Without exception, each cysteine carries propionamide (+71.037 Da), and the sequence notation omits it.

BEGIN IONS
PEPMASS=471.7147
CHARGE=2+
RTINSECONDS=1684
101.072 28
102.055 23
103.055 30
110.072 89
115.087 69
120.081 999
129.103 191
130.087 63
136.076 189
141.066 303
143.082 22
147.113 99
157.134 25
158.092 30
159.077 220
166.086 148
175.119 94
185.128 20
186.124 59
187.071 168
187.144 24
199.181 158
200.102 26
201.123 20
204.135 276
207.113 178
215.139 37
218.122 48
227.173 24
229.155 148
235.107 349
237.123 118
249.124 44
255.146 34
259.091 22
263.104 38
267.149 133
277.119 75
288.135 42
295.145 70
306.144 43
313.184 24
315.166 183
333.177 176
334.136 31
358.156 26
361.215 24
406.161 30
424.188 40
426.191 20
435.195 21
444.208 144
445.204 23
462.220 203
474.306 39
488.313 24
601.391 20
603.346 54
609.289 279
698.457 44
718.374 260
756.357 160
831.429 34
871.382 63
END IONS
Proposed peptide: ADFFEEGK
Match probability: 0.99
Modified residues: none | Chemical formula: C43H59N9O15 | Theoretical neutral mass: 941.4131 Da | Error: +1.9 ppm | Residues the ladder does not order: none
Fragment assignments: 120.081 [F immonium], 235.107 [DF-CO internal], 609.289 [y5], 204.135 [y2], 159.077 [a2], 462.220 [y4], 129.103 [y1-H2O], 315.166 [y3-H2O], 333.177 [y3], 187.071 [b2], 756.357 [y6], 444.208 [y4-H2O], 267.149 [FF-CO internal], 147.113 [y1], 277.119 [FE internal], 295.145 [FF internal], 871.382 [y7], 130.087 [y1-NH3], 186.124 [y2-H2O], 249.124 [FE-CO internal], 306.144 [a3], 424.188 [FFE internal], 263.104 [DF internal], 406.161 [FEE internal], 102.055 [E immonium], 259.091 [EE internal]

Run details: Proteins were subjected to digestion with trypsin. Spectra were acquired on Q Exactive.